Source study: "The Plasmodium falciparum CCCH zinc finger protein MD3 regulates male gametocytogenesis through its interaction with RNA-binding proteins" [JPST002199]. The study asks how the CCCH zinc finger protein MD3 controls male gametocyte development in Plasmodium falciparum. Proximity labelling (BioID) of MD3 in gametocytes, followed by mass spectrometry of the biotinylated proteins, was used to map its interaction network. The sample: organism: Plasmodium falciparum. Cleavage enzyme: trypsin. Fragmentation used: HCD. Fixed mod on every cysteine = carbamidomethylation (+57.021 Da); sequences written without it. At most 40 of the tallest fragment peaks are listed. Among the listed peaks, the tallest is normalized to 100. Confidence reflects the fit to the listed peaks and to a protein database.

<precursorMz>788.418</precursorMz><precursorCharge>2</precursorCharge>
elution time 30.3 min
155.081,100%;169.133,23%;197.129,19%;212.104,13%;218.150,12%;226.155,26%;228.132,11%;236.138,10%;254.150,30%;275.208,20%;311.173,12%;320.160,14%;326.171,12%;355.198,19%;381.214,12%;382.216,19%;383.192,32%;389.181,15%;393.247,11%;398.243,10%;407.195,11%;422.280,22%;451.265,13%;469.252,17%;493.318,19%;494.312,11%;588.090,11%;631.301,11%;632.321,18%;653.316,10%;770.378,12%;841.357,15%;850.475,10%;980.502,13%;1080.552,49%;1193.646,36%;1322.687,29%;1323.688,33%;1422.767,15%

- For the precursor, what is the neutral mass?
  In daltons, 1574.821, from (m/z − 1.00728) × 2.

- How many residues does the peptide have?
  The peptide is 14 residues long.

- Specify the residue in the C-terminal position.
  Residue: lysine (K).

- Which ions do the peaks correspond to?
  275.21,y2+
422.28,y3+
493.32,y4+
850.48,y7+
1080.55,y9+
1193.65,y10+
1322.69,y11+
155.08,b2+
254.15,b3+
383.19,b4+
236.14,b3-H2O+
226.16,a3+
355.20,a4+
169.13,PV-CO internal
197.13,PV internal
326.17,PVE internal
1323.69,y11+ M+1

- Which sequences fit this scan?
  GPVELTEEDIAFKK (99%)

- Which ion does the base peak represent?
  m/z 155.081, ion b2+, the first 2 residues (GP), charge 1+.